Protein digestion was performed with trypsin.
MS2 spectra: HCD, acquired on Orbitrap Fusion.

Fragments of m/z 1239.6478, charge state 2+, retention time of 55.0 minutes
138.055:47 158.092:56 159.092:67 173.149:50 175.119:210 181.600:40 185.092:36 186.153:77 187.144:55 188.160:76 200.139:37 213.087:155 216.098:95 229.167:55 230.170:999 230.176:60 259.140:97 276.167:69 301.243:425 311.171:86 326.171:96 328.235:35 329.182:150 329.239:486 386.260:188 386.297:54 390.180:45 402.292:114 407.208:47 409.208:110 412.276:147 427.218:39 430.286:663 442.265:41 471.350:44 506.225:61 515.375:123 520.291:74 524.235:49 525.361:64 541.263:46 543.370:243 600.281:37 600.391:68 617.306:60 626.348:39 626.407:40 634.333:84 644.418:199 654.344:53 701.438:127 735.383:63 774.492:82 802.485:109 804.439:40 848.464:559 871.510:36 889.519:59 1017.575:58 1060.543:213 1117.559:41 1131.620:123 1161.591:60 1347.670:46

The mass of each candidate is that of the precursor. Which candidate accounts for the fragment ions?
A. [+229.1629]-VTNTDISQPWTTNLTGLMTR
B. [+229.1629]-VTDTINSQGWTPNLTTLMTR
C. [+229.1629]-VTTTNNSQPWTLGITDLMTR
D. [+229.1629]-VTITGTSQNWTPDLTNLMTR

Selected: D, [+229.1629]-VTITGTSQNWTPDLTNLMTR. b and y ions that find a matching peak: 6 for A, 6 for B, 6 for C and 19 for D.

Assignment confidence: 0.99
Annotated peaks: 175.119 y1 | 276.167 y2 | 407.208 y3 | 520.291 y4 | 634.333 y5 | 735.383 y6 | 848.464 y7 | 1060.543 y9 | 1161.591 y10 | 1347.670 y11 | 329.239 b1 | 430.286 b2 | 543.370 b3 | 644.418 b4 | 701.438 b5 | 802.485 b6 | 889.519 b7 | 1017.575 b8 | 1131.620 b9 | 158.092 y1-NH3 | 259.140 y2-NH3 | 390.180 y3-NH3 | 617.306 y5-NH3 | 412.276 b2-H2O | 525.361 b3-H2O | 626.407 b4-H2O | 871.510 b7-H2O | 301.243 a1 | 402.292 a2 | 515.375 a3 | 774.492 a6 | 185.092 internal PD-CO | 213.087 internal PD | 216.098 internal SQ | 311.171 internal LTN-H2O | 326.171 internal PDL | 329.182 internal LTN | 427.218 internal TPDL | 442.265 internal LTNL | 541.263 internal PDLTN | 654.344 internal PDLTNL | 159.092 Imm-W | 230.170 whole tag